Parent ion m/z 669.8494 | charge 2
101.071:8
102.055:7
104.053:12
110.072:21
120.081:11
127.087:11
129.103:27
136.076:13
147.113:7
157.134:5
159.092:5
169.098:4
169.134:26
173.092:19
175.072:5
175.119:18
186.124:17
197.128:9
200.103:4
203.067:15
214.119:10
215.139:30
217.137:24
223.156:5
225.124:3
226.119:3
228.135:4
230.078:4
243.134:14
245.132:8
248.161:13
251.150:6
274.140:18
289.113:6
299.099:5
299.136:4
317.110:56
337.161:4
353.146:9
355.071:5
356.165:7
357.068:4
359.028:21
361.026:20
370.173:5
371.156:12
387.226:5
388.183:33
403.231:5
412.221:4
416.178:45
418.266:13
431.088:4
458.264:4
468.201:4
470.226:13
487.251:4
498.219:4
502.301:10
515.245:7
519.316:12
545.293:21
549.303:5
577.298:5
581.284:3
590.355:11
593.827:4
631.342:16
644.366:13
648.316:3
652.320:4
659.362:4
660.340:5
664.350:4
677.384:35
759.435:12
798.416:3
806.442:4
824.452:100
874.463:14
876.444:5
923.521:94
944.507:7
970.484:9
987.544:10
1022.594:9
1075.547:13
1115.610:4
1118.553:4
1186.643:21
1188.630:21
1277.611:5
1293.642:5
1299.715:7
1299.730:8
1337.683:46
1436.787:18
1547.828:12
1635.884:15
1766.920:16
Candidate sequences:
- SDNVVFSATGITK | firm
PTMs: none | Calculated monoisotopic mass: 1337.6827 Da | Error: +1.2 ppm | Share of listed intensity explained: 40%
Fragment ions: 147.11 y(1); 248.16 y(2); 418.27 y(4); 519.32 y(5); 590.36 y(6); 677.38 y(7); 824.45 y(8); 923.52 y(9); 1022.59 y(10); 203.07 b(2); 317.11 b(3); 416.18 b(4); 515.25 b(5); 129.10 y(1)-H2O; 806.44 y(8)-H2O; 299.10 b(3)-H2O; 498.22 b(5)-NH3; 175.07 a(2); 289.11 a(3); 388.18 a(4); 487.25 a(5); 120.08 immonium F

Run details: Biological source: Enterobacter cloacae. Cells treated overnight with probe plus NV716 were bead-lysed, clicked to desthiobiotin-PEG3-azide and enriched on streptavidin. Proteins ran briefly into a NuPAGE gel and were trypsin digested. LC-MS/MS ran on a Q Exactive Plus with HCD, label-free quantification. Sample conditions: strain: ATCC 23355; material: cell lysate; extract: streptavidin enrichment of click-labelled proteins. Proteolysis: trypsin. Tandem mass spectra were obtained on Q Exactive Plus. Charge deconvolution was applied to those fragments whose charge was readable.